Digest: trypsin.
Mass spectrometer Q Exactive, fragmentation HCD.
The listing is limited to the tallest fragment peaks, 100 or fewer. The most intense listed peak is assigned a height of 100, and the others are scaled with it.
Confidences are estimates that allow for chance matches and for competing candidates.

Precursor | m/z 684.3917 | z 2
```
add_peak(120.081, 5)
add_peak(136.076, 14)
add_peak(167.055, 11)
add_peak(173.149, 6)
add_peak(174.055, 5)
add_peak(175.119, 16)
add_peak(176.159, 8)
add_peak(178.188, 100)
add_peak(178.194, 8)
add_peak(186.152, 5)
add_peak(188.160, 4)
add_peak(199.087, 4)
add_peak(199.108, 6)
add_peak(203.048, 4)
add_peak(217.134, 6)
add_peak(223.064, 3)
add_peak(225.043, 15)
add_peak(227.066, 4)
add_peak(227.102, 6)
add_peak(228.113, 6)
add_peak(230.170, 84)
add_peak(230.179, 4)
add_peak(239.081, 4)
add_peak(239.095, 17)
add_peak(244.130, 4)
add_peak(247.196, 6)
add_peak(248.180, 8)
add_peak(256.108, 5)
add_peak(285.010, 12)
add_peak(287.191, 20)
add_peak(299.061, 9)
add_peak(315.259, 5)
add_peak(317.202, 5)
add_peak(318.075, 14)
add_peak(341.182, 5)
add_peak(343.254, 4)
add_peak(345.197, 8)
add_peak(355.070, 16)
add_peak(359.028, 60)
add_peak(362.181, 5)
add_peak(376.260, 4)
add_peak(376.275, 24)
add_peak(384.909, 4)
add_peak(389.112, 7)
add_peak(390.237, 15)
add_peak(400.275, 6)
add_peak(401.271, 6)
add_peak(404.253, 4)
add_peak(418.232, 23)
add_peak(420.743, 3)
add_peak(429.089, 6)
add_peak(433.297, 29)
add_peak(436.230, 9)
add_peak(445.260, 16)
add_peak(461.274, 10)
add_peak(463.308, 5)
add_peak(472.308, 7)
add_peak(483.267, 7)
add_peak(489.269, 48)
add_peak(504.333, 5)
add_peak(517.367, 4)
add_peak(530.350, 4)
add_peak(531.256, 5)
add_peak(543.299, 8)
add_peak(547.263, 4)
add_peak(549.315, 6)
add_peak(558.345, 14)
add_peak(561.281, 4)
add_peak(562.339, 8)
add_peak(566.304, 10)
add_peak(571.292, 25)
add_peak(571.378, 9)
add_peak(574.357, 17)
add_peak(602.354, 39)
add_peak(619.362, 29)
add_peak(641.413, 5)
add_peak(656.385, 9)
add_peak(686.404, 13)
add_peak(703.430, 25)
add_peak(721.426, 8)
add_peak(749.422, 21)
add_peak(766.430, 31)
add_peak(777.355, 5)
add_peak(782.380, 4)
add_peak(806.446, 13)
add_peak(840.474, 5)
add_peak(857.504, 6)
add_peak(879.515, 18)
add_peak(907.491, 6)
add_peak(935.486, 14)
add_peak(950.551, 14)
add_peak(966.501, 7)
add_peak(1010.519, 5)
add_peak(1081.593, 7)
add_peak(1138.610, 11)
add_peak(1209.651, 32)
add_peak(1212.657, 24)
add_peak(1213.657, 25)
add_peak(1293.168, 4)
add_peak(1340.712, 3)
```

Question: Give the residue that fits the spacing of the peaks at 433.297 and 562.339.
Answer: Taking the difference yields 129.042, in agreement with glutamate (E), residue mass 129.043.

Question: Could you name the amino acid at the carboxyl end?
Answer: K, lysine.

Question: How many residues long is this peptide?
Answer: Its length is 9 residues.

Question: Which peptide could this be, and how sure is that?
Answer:
#1 (tmt)-GMALFGEGK(tmt), probability 99%

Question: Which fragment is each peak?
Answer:
Imm-F: 120.08
cleaved tag: 230.17
b1: 287.19
y1: 376.28
a2: 390.24
b2: 418.23
y2: 433.30
a3: 461.27
b3: 489.27
y3: 562.34
a4: 574.36
b4: 602.35
y4: 619.36
a5: 721.43
b5: 749.42
y5: 766.43
b6: 806.45
y6: 879.52
a7: 907.49
b7: 935.49
y7: 950.55
y8: 1081.59